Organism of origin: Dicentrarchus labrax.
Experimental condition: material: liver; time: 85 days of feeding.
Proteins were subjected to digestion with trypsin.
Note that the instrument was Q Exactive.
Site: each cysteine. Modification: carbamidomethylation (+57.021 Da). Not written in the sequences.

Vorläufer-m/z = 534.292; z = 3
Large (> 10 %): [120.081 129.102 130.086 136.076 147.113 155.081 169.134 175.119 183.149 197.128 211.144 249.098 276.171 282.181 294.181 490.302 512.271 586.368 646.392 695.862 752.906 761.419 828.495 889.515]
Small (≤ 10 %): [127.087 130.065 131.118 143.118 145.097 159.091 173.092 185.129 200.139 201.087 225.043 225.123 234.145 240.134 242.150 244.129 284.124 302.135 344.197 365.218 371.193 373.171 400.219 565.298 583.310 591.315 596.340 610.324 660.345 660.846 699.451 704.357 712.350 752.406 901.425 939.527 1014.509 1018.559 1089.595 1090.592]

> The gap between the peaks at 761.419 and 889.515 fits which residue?
Gap: 128.096 | Match: lysine (K) | Residue mass: 128.095

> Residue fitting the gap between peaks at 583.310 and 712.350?
The two peaks differ by 129.040; this matches glutamate (E), residue mass 129.043.

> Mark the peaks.
147.113: y(1) +K
294.181: y(2) +F
197.128: y(3)(2+) +V
490.302: y(4) +P
646.392: y(6) +GV
761.419: y(7) +D
889.515: y(8) +K
1018.559: y(9) +E
1089.595: y(10) +A
660.345: y(12)(2+) +TE
695.862: y(13)(2+) +A
752.406: y(14)(2+) +L
211.144: b(2) +PL
282.181: b(3) +A
512.271: b(5) +TE
583.310: b(6) +A
712.350: b(7) +E
129.102: y(1)-H2O
130.086: y(1)-NH3
276.171: y(2)-H2O
365.218: b(4)-H2O
565.298: b(6)-H2O
183.149: a(2)
145.097: int AT-CO
155.081: int AT-H2O
173.092: int AT
185.129: int LA
201.087: int EA
244.129: int KD
284.124: int ATE-H2O
302.135: int ATE
344.197: int PVF
373.171: int EKD
400.219: int KDGV
120.081: imm. F
660.846: y(12)(2+) isotope
1090.592: y(10) isotope

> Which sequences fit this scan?
PLATEAEKDGVPVFK
Posterior probability: 99%